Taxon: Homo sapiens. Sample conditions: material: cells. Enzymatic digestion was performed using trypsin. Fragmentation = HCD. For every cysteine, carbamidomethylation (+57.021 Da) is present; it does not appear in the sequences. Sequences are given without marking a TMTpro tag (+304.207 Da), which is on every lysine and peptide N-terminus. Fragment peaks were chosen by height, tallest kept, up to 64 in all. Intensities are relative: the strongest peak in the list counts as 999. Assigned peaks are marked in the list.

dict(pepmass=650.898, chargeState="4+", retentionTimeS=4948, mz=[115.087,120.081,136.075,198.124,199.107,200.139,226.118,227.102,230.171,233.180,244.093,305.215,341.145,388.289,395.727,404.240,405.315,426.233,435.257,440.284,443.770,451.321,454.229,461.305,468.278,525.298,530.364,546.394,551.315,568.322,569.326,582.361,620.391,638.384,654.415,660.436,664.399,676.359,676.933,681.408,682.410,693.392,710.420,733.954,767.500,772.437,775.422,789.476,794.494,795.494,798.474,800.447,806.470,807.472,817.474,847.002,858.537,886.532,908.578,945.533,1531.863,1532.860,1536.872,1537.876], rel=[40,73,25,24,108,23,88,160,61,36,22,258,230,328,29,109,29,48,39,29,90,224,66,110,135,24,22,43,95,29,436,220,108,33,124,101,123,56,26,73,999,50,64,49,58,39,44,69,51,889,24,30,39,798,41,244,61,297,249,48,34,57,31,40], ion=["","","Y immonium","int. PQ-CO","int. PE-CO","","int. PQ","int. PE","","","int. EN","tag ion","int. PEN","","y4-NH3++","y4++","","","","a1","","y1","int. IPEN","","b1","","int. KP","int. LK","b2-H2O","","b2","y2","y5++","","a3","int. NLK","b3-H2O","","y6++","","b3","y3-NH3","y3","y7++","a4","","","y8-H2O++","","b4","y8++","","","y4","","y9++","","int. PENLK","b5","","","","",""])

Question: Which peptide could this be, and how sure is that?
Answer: YTIIIPENLKPQMK (almost certain, 99%)

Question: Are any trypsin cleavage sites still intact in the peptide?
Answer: There are none.